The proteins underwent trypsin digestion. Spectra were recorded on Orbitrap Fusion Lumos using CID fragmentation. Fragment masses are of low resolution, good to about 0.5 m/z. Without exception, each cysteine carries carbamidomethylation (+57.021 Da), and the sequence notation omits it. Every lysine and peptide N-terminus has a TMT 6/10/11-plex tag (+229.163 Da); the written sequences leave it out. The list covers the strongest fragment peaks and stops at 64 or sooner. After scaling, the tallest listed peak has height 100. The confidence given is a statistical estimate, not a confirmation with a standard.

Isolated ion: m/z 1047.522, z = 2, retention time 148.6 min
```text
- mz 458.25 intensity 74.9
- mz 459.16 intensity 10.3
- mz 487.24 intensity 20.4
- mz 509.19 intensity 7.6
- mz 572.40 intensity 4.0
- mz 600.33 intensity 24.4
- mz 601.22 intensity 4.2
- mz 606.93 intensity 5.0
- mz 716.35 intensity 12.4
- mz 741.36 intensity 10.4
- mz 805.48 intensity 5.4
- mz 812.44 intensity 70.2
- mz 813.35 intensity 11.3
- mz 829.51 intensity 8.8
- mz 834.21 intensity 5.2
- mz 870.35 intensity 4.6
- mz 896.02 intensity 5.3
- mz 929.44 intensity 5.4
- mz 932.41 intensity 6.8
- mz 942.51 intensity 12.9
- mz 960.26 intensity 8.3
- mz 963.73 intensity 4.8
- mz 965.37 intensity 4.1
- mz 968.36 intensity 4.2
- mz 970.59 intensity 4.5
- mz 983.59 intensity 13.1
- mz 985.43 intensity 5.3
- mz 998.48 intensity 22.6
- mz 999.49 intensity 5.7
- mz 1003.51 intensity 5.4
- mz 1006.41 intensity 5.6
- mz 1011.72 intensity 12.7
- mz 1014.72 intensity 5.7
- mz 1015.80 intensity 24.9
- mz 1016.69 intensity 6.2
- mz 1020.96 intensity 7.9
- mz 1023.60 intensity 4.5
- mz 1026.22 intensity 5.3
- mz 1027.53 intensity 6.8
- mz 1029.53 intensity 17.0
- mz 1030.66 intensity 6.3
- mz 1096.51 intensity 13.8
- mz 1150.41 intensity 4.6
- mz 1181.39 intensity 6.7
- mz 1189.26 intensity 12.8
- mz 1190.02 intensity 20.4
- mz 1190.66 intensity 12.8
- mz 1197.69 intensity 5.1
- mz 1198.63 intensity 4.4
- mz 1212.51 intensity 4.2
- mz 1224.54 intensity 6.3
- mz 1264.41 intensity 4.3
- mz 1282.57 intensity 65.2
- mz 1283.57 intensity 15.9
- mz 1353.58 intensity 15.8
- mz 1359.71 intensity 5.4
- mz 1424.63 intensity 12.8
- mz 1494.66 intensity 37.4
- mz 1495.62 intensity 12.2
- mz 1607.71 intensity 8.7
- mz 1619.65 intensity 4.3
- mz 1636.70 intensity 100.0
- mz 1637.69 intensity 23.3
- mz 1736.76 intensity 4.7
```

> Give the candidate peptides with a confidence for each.
QELPDWPEEAPDPSVR
Confidence in the match: very strong, 99%
Competing matches: n/a

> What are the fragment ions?
mz,ion
1636.70,b12
458.25,y4
812.44,b5
1282.57,y11
1494.66,y13
600.33,b3
1637.69,b12 M+1
998.48,b6
487.24,b2
1283.57,y11 M+1
1353.58,b9
1096.51,y10
1424.63,b10
1495.62,y13 M+1
813.35,b5 M+1
741.36,y7
1607.71,y14
1224.54,b8
1736.76,y15
870.35,y8
970.59,a6
1619.65,b12-NH3
601.22,b3 M+1
572.40,a3